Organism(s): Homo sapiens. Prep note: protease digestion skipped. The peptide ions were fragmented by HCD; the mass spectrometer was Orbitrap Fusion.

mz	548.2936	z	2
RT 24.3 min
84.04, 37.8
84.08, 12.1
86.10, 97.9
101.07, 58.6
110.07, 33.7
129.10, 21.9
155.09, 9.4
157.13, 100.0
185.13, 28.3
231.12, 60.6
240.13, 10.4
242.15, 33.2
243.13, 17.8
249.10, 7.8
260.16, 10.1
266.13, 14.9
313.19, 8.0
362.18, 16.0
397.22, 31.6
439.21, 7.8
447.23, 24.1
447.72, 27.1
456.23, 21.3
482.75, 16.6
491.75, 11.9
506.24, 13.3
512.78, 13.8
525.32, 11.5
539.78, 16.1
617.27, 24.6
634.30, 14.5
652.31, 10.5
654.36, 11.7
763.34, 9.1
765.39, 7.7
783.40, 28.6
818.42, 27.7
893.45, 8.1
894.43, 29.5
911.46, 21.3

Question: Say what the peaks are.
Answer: 260.16 y2, 397.22 y3, 525.32 y4, 654.36 y5, 783.40 y6, 911.46 y7, 456.23 y7²⁺, 512.78 y8²⁺, 185.13 b2, 313.19 b3, 482.75 b8²⁺, 242.15 y2-H2O, 243.13 y2-NH3, 765.39 y6-H2O, 893.45 y7-H2O, 894.43 y7-NH3, 447.23 y7-H2O²⁺, 447.72 y7-NH3²⁺, 818.42 b7-H2O, 157.13 a2, 539.78 precursor-NH3²⁺, 266.13 internal-HQ, 84.04 imm E-H2O, 84.08 imm K-NH3, 86.10 imm L/I, 101.07 imm Q, 110.07 imm H

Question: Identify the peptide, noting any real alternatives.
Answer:
#1 ALQEEKHQL - 99%

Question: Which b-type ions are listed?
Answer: b2, b3 and b8.

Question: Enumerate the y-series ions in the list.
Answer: y2, y3, y4, y5, y6, y7 and y8.

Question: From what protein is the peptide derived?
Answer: G protein pathway suppressor 2 (GPS2, Q13227), residues 78 to 86.

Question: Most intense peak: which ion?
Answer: Ion: a2. m/z: 157.13. Corresponds to the first 2 residues (AL), charge 1+, minus CO.